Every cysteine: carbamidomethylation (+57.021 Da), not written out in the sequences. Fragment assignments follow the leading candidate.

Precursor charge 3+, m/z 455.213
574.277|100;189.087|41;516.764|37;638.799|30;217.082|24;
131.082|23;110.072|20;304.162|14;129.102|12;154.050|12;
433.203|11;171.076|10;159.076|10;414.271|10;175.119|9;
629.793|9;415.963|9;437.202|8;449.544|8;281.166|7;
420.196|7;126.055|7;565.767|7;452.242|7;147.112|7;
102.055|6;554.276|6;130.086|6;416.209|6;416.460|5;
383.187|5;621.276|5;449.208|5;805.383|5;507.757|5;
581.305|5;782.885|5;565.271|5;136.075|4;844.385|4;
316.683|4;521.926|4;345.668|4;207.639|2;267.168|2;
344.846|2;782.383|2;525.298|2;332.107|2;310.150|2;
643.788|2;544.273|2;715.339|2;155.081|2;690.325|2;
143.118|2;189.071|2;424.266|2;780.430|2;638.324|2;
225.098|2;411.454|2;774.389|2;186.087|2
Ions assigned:
175.12: y1 +R
304.16: y2 +E
433.20: y3 +E
452.24: y6^2 +RWK
516.76: y7^2 +E
344.85: y7^3
574.28: y8^2 +D
383.19: y8^3
638.80: y9^2 +E
217.08: b2 +SE
332.11: b3 +D
544.27: y4-NH3
507.76: y7-H2O^2
565.27: y8-H2O^2
565.77: y8-NH3^2
629.79: y9-H2O^2
189.09: a2
449.21: prec-H2O^3
102.06: imm E
449.54: prec-H2O^3 M+1
Top candidate: SEDERWKEER
ID confidence: 0.99
PTMs: none
Chemical formula: C56H86N18O22
Monoisotopic mass: 1362.6164 Da
Cleavages seen: 7 of 9
Measured neutral mass: 1362.617 Da

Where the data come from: Species: Homo sapiens. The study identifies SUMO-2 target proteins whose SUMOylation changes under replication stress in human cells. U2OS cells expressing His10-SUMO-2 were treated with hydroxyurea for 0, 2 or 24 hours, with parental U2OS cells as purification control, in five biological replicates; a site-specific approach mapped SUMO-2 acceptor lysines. Recorded for this sample: strain: U2OS; extract: His10-SUMO-2 conjugate purification (denaturing). Proteins were digested with trypsin. How were the ions fragmented? By HCD.